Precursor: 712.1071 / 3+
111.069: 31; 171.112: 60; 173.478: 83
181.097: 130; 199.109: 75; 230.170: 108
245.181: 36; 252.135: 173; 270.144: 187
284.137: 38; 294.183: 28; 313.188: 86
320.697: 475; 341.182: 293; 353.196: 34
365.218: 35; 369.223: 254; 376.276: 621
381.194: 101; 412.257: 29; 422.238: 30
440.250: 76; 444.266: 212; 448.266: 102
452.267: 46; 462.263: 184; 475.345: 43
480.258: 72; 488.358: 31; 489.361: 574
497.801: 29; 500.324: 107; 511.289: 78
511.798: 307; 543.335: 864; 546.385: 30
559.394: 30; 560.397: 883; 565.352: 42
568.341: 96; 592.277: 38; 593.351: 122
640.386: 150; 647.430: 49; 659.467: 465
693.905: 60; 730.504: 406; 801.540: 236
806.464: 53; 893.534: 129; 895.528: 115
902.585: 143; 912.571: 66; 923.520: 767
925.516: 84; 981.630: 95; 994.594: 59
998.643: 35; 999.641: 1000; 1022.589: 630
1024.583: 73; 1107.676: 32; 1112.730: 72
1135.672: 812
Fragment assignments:
y1 376.276
y2 489.361
y2^2 245.181
y3 560.397
y4 659.467
y5 730.504
y6 801.540
y7 902.585
y8 999.641
y8^2 500.324
y9 1112.730
b2 444.266
b3 543.335
b4 640.386
b6 923.520
b7 1022.589
b8 1135.672
y8-H2O 981.630
a6 895.528
a7 994.594
a8 1107.676
AV internal 171.112
PT-H2O internal 181.097
PT internal 199.109
PTA-H2O internal 252.135
PTA internal 270.144
PW internal 284.137
VPP internal 294.183
AAVA internal 313.188
PTAA internal 341.182
PPW internal 381.194
PTAAV internal 440.250
VPPW internal 480.258
PTAAVA internal 511.289
intact tag 230.170
Hits: {"[TMT6plex]-VDVPPWVLPTAAVALK[TMT6plex]": "very strong, 99%"}
Chemical formula: C97[13C]8H170N20[15N]2O24
Calculated mass: 2133.2967 Da
Matched intensity: 79%
Observed mass: 2133.299 Da

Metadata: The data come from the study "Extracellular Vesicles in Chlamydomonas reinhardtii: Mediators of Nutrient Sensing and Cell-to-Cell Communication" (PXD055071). Origin (species): Chlamydomonas reinhardtii. The study examines extracellular vesicles released by the green microalga Chlamydomonas reinhardtii at different growth stages and under nitrogen depletion. EV proteomes were compared across logarithmic growth, nitrogen depletion and plateau (stationary) stage cultures, each in triplicate. Sample conditions: material: extracellular vesicles from culture medium. Digested with trypsin. Instrument and fragmentation method: Orbitrap Fusion, HCD.